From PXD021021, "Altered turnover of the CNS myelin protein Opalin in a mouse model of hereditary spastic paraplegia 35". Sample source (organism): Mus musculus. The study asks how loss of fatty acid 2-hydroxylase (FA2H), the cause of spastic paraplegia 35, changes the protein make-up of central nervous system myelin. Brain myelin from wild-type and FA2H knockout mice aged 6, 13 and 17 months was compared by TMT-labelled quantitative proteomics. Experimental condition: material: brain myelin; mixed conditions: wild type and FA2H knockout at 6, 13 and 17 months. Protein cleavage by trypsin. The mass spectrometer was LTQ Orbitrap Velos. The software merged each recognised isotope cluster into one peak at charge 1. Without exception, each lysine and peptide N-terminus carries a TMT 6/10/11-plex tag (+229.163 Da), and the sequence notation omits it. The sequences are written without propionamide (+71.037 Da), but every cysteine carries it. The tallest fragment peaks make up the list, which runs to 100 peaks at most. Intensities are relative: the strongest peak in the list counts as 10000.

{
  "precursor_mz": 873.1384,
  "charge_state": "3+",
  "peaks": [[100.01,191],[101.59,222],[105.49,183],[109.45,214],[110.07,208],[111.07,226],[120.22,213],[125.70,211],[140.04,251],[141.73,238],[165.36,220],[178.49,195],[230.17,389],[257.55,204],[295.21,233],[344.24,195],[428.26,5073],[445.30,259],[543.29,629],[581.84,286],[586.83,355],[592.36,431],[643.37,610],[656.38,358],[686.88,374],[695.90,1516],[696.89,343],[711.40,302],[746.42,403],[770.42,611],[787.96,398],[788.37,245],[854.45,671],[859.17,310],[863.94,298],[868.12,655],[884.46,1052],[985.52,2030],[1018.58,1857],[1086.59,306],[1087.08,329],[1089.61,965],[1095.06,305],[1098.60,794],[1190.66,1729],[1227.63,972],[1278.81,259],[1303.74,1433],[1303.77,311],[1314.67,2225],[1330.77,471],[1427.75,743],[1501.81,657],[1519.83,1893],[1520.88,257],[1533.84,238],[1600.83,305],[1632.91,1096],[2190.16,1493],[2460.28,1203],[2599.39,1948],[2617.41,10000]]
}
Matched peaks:
m/z 428.26: y4
m/z 543.29: y5
m/z 656.38: y6
m/z 770.42: y7
m/z 884.46: y8
m/z 985.52: y9
m/z 1098.60: y10
m/z 1227.63: y11
m/z 1314.67: y12
m/z 1427.75: y13
m/z 1018.58: b5
m/z 1089.61: b6
m/z 1190.66: b7
m/z 1303.74: b8
m/z 695.90: b9²⁺
m/z 1519.83: b10
m/z 1632.91: b11
m/z 2190.16: b16
m/z 586.83: b7-H2O²⁺
m/z 643.37: b8-H2O²⁺
m/z 686.88: b9-H2O²⁺
m/z 1501.81: b10-H2O
m/z 1086.59: b16-H2O²⁺
m/z 1087.08: b16-NH3²⁺
m/z 2617.41: precursor
m/z 230.17: cleaved tag
Best hit: KACADATLSQ(deam)ITNNIDPVGR, 99%
Mods: deamidation on Q10; Chemical formula: C105[13C]8H191N29[15N]2O37S; Calculated monoisotopic mass: 2616.3947 Da; Share of listed intensity explained: 75%; Cleavages seen: 12 of 19; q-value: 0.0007; Source protein: Guanine nucleotide-binding protein G(I)/G(S)/G(T) subunit beta-1 (Gnb1, P62874); Location: 23-42; Species: Mus musculus; Observed mass: 2616.393 Da